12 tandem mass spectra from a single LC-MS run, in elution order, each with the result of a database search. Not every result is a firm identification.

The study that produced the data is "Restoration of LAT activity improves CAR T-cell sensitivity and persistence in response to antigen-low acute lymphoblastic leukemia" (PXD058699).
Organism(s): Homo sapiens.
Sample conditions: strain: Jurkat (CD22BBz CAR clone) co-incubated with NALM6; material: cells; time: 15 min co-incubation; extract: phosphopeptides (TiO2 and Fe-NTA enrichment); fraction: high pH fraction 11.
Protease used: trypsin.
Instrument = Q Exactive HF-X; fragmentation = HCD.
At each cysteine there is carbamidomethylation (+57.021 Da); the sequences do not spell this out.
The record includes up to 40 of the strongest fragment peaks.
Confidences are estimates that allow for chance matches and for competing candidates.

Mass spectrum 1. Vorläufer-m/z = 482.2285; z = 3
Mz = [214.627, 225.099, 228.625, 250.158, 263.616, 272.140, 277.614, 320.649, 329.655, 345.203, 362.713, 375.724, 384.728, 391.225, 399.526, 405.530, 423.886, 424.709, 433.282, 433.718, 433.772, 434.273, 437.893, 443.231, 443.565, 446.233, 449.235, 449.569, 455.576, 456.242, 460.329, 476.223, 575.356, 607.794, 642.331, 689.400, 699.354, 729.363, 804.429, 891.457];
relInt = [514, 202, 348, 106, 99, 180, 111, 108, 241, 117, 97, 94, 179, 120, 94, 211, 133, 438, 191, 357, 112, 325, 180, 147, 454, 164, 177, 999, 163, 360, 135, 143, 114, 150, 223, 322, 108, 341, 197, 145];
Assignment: SR[Label:13C(6)]S[Phospho]HSDNDR[Label:13C(6)]FK[Label:2H(4)], fair, 80%; or S[Phospho]R[Label:13C(6)]SHSDNDR[Label:13C(6)]FK[Label:2H(4)], speculative, 20%
The fragments leave the site open.
From protein: Serine/arginine-rich splicing factor 10 (SRSF10, O75494)
Peaks accounted for, taking the likeliest candidate:
mz,ion
460.329,y3
575.356,y4
689.400,y5
345.203,y5++
804.429,y6
891.457,y7
446.233,y7++
250.158,b2
277.614,b4++
456.242,b4-H3PO4
228.625,b4-H3PO4++
272.140,b5-H3PO4++
329.655,b6-H3PO4++
449.569,precursor-H3PO4+++
476.223,precursor-H2O+++
225.099,int. HS

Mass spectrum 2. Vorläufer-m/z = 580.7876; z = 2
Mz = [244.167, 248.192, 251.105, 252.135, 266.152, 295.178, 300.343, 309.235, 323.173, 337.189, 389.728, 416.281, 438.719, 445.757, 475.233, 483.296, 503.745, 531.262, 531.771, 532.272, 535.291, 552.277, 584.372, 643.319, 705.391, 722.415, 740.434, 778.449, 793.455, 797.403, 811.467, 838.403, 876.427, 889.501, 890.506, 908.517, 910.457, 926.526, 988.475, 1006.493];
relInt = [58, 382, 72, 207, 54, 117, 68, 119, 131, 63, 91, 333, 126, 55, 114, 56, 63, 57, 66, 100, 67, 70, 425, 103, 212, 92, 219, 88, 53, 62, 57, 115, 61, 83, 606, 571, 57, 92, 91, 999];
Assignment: GPPASS[Phospho]PAPAPK[Label:2H(4)], fair, 65%; or GPPAS[Phospho]SPAPAPK[Label:2H(4)], speculative, 30%
The fragments leave the site open.
From protein: Zyxin (ZYX, Q15942)
Peaks accounted for, taking the likeliest candidate:
mz,ion
248.192,y2
416.281,y4
584.372,y6
838.403,y8
1006.493,y10
503.745,y10++
552.277,y11++
252.135,b3
323.173,b4
811.467,y9-H3PO4
908.517,y10-H3PO4
988.475,y10-H2O
295.178,a4
266.152,int. PPA
337.189,int. PAPA

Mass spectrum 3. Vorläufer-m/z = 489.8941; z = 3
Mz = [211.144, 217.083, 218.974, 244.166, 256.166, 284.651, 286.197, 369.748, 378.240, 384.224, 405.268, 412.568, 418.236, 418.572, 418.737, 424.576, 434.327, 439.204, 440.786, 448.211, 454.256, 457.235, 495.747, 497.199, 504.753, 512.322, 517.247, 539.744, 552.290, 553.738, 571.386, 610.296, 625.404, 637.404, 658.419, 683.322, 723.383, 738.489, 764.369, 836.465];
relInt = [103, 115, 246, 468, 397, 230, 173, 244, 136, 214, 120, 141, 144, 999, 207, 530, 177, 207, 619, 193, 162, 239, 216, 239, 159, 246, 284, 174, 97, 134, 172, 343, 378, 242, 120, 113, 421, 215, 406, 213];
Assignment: S[Phospho]R[Label:13C(6)]ESS[Phospho]PSHGLLK[Label:2H(4)], tentative, 50%; or SR[Label:13C(6)]ES[Phospho]S[Phospho]PSHGLLK[Label:2H(4)], speculative, 30%; or S[Phospho]R[Label:13C(6)]ES[Phospho]SPSHGLLK[Label:2H(4)], speculative, 10%
The fragments leave the site open.
From protein: Deubiquitinating protein VCPIP1 (VCPIP1, Q96JH7)
Peaks accounted for, taking the likeliest candidate:
mz,ion
434.327,y4
571.386,y5
286.197,y5++
658.419,y6
378.240,y7++
497.199,b9-H3PO4++
553.738,b10-H3PO4++
457.235,precursor-H3PO4+++

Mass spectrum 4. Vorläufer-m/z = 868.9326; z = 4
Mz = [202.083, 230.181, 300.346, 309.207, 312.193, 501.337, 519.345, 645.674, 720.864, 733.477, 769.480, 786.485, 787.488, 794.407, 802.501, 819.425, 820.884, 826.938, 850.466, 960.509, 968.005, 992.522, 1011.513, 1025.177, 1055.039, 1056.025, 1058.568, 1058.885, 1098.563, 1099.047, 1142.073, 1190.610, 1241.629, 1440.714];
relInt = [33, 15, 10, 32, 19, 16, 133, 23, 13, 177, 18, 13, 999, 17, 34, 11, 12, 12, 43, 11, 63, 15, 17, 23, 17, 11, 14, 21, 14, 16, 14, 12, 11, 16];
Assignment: SNPTPK[Label:2H(4)]PTVS[Phospho]PSSSSPNALVAQGSHSSTNSPVHK[Label:2H(4)], tentative, 50%; or SNPT[Phospho]PK[Label:2H(4)]PTVSPSSSSPNALVAQGSHSSTNSPVHK[Label:2H(4)], speculative, 30%; or SNPTPK[Label:2H(4)]PT[Phospho]VSPSSSSPNALVAQGSHSSTNSPVHK[Label:2H(4)], speculative, 5%
The fragments leave the site open.
From protein: Ubinuclein-2 (UBN2, Q6ZU65)
Peaks accounted for, taking the likeliest candidate:
mz,ion
960.509,y9
1241.629,y12
1440.714,y14
720.864,y14++
826.938,y16++
968.005,y19++
645.674,y19+++
1011.513,y20++
1055.039,y21++
1098.563,y22++
1142.073,y23++
1190.610,y24++
1025.177,y30+++
202.083,b2

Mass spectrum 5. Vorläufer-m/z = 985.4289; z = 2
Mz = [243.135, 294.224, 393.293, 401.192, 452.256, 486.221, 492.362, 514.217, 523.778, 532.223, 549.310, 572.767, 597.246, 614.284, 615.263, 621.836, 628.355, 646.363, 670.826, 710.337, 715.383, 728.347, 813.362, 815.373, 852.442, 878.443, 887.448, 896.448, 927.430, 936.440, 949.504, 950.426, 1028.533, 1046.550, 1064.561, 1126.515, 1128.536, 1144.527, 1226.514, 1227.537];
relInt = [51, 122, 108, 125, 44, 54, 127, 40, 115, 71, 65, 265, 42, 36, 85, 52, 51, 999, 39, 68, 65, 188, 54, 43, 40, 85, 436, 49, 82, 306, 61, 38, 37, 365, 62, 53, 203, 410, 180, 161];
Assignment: LESSDLT[Phospho]PPHS[Phospho]PPPSSR[Label:13C(6)], firm, 99%
Calculated monoisotopic mass: 1968.8327 Da
Mass error: +5.4 ppm
Backbone bonds with an ion: 8 of 16
From protein: Pleckstrin homology domain-containing family G member 2 (PLEKHG2, Q9H7P9)
Peaks accounted for:
mz,ion
452.256,y4
549.310,y5
646.363,y6
813.362,y7
950.426,y8
1144.527,y10
572.767,y10++
243.135,b2
532.223,b5
628.355,y6-H2O
715.383,y7-H3PO4
852.442,y8-H3PO4
949.504,y9-H3PO4
1046.550,y10-H3PO4
1126.515,y10-H2O
523.778,y10-H3PO4++
614.284,y11-H3PO4++
670.826,y12-H3PO4++
815.373,y15-H3PO4++
514.217,b5-H2O
728.347,b7-H3PO4
1226.514,b11-H3PO4
936.440,precursor-H3PO4++

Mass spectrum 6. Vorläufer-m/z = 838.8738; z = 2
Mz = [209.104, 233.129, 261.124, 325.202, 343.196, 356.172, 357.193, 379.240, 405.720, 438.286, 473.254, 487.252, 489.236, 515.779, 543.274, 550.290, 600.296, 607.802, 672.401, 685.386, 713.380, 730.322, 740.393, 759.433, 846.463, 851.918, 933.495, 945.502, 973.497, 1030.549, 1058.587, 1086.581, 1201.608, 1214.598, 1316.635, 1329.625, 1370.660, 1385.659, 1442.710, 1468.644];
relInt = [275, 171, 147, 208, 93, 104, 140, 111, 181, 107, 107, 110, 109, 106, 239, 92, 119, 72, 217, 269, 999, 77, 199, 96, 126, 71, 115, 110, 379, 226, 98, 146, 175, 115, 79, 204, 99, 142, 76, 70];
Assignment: AHFNAMFQPSS[Phospho]PTR[Label:13C(6)], tentative, 45%; or AHFNAMFQPS[Phospho]SPTR[Label:13C(6)], speculative, 15%
The fragments leave the site open.
Peaks accounted for, taking the likeliest candidate:
mz,ion
379.240,y3
730.322,y6
1468.644,y12
209.104,b2
356.172,b3
1370.660,y12-H3PO4

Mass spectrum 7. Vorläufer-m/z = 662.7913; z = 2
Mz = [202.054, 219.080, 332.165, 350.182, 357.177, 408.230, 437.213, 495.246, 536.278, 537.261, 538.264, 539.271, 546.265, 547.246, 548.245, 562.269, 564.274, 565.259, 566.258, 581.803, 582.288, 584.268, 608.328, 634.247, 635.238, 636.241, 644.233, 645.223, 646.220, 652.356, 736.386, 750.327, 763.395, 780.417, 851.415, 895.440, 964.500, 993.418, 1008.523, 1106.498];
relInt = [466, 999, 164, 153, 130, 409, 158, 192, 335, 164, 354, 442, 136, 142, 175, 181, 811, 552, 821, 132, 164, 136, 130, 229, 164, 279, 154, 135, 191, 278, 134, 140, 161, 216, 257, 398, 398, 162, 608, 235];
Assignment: AM[Oxidation]LDQLMGTS[Phospho]R[Label:13C(6)], tentative, 55%; or AM[Oxidation]LDQLMGT[Phospho]SR[Label:13C(6)], tentative, 45%
The fragments leave the site open.
From protein: Putative RNA-binding protein Luc7-like 2 (LUC7L2, Q9Y383)
Peaks accounted for, taking the likeliest candidate:
mz,ion
750.327,y6
993.418,y8
1106.498,y9
219.080,b2
332.165,b3
408.230,y4-H3PO4
539.271,y5-H3PO4
652.356,y6-H3PO4
780.417,y7-H3PO4
895.440,y8-H3PO4
1008.523,y9-H3PO4
357.177,int. LDQ

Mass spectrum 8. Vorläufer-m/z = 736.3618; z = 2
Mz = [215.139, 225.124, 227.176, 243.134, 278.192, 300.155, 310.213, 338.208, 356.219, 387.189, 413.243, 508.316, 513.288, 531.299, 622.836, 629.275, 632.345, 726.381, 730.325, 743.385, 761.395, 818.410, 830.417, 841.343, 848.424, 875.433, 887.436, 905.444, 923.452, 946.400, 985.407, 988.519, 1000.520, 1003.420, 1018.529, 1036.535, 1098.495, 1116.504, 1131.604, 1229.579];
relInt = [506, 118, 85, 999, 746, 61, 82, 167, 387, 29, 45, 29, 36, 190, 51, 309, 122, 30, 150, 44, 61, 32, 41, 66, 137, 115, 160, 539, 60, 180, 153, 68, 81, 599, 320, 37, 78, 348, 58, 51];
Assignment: ELILGSETPSS[Phospho]PR[Label:13C(6)], good, 90%; or ELILGSETPS[Phospho]SPR[Label:13C(6)], speculative, 5%
The fragments leave the site open.
Calculated monoisotopic mass: 1470.7063 Da
Mass error: +1.9 ppm
Backbone bonds with an ion: 7 of 12
From protein: Adrenocortical dysplasia protein homolog (ACD, Q96AP0)
Peaks accounted for, taking the likeliest candidate:
mz,ion
278.192,y2
629.275,y5
730.325,y6
946.400,y8
1003.420,y9
1116.504,y10
1229.579,y11
243.134,b2
356.219,b3
531.299,y5-H3PO4
632.345,y6-H3PO4
761.395,y7-H3PO4
848.424,y8-H3PO4
905.444,y9-H3PO4
985.407,y9-H2O
1018.529,y10-H3PO4
1098.495,y10-H2O
1131.604,y11-H3PO4
225.124,b2-H2O
338.208,b3-H2O
508.316,b5-H2O
215.139,a2
227.176,int. LI
387.189,int. LGSE

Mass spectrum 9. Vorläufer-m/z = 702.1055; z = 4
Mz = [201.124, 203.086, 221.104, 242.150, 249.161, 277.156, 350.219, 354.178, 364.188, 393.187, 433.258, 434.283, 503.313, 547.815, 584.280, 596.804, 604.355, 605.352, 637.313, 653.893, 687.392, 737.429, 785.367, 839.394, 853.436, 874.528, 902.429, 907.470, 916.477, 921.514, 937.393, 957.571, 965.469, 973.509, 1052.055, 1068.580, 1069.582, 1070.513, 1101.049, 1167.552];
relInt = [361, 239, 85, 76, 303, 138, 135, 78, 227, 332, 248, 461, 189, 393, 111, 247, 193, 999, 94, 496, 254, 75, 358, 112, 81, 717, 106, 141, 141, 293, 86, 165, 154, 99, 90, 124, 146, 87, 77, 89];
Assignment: TVYLQSALSSS[Phospho]TSAEK[Label:2H(4)]FPSPHPSPAK[Label:2H(4)], speculative, 25%; or TVYLQSALSS[Phospho]STSAEK[Label:2H(4)]FPSPHPSPAK[Label:2H(4)], speculative, 20%; or TVYLQSALSSSTS[Phospho]AEK[Label:2H(4)]FPSPHPSPAK[Label:2H(4)], speculative, 20%; or TVYLQSALS[Phospho]SSTSAEK[Label:2H(4)]FPSPHPSPAK[Label:2H(4)], speculative, 15%
The fragments leave the site open.
Peaks accounted for, taking the likeliest candidate:
mz,ion
503.313,y5
737.429,y7
921.514,y9
1068.580,y10
965.469,y18++
1101.049,y21++
201.124,b2
364.188,b3
916.477,y18-H3PO4++
1052.055,y21-H3PO4++
1069.582,y10 M+1

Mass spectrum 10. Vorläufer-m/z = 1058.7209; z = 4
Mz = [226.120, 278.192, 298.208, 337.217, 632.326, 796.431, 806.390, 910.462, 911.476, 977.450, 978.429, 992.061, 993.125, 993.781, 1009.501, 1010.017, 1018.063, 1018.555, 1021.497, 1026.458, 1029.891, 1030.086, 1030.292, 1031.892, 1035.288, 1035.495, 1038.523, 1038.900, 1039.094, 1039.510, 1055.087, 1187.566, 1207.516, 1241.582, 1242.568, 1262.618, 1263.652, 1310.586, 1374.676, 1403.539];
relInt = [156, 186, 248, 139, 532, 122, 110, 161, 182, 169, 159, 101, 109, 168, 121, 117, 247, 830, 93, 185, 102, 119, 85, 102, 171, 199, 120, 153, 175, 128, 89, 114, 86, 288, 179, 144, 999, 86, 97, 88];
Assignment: YGTELNQGDMK[Label:2H(4)]PPS[Phospho]YDSDEGNETEVQPQQNSQLMWK[Label:2H(4)], speculative, 25%; or YGTELNQGDMK[Label:2H(4)]PPSYDS[Phospho]DEGNETEVQPQQNSQLMWK[Label:2H(4)], speculative, 25%; or YGTELNQGDMK[Label:2H(4)]PPSYDSDEGNET[Phospho]EVQPQQNSQLMWK[Label:2H(4)], speculative, 5%
The fragments leave the site open.
Peaks accounted for, taking the likeliest candidate:
mz,ion
337.217,y2
796.431,y6
910.462,y7
1038.523,y8
1263.652,y10
632.326,y10++
978.429,b9
1241.582,b11
226.120,y3-NH3++
1021.497,y8-NH3
1374.676,y11-NH3
1207.516,b22-H3PO4++

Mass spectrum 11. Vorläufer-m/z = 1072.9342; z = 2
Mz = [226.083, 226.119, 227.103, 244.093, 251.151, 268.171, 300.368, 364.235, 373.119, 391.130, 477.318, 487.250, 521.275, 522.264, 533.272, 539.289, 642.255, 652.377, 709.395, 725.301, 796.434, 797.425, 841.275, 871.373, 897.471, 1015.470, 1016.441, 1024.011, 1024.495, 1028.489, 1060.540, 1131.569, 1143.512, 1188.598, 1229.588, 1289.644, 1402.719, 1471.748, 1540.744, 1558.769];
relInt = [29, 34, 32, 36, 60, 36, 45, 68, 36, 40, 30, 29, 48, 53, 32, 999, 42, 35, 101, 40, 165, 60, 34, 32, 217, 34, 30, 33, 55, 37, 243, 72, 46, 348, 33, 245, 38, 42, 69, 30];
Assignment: SSS[Phospho]M[Oxidation]SS[Phospho]LTGAYTSGIPSSSR[Label:13C(6)], speculative, 30%; or SS[Phospho]SM[Oxidation]SS[Phospho]LTGAYTSGIPSSSR[Label:13C(6)], speculative, 25%; or S[Phospho]SSM[Oxidation]SS[Phospho]LTGAYTSGIPSSSR[Label:13C(6)], speculative, 10%; or SSS[Phospho]M[Oxidation]S[Phospho]SLTGAYTSGIPSSSR[Label:13C(6)], speculative, 10%
The fragments leave the site open.
Peaks accounted for, taking the likeliest candidate:
mz,ion
268.171,y2
539.289,y5
652.377,y6
709.395,y7
796.434,y8
897.471,y9
1060.540,y10
1131.569,y11
1188.598,y12
1289.644,y13
1402.719,y14
521.275,y5-H2O
522.264,y5-NH3
1471.748,y15-H3PO4
1558.769,y16-H3PO4
244.093,b3-H3PO4
391.130,b4-H3PO4

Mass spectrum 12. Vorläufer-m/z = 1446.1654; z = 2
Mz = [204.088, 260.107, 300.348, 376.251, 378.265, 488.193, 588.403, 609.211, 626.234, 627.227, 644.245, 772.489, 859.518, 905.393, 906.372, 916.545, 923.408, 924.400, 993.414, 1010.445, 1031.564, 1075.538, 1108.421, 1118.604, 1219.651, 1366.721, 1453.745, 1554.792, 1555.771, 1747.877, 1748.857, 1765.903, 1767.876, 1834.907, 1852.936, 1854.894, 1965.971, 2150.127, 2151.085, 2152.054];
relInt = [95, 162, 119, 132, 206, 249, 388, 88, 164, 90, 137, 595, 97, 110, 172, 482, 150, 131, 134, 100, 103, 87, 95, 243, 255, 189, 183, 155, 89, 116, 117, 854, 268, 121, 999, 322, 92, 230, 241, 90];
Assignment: MQNNSS[Phospho]PSISPNTSFTSDGSPSPLGGIK[Label:2H(4)], fair, 80%; or MQNNS[Phospho]SPSISPNTSFTSDGSPSPLGGIK[Label:2H(4)], speculative, 15%
The fragments leave the site open.
From protein: 5'-3' exoribonuclease 2 (XRN2, Q9H0D6)
Peaks accounted for, taking the likeliest candidate:
mz,ion
378.265,y4
588.403,y6
772.489,y8
859.518,y9
916.545,y10
1031.564,y11
1118.604,y12
1219.651,y13
1366.721,y14
1453.745,y15
1554.792,y16
1765.903,y18
1852.936,y19
2150.127,y22
1075.538,y22++
260.107,b2
488.193,b4
1747.877,y18-H2O
1748.857,y18-NH3
1834.907,y19-H2O
644.245,b6-H3PO4
1108.421,b10-H2O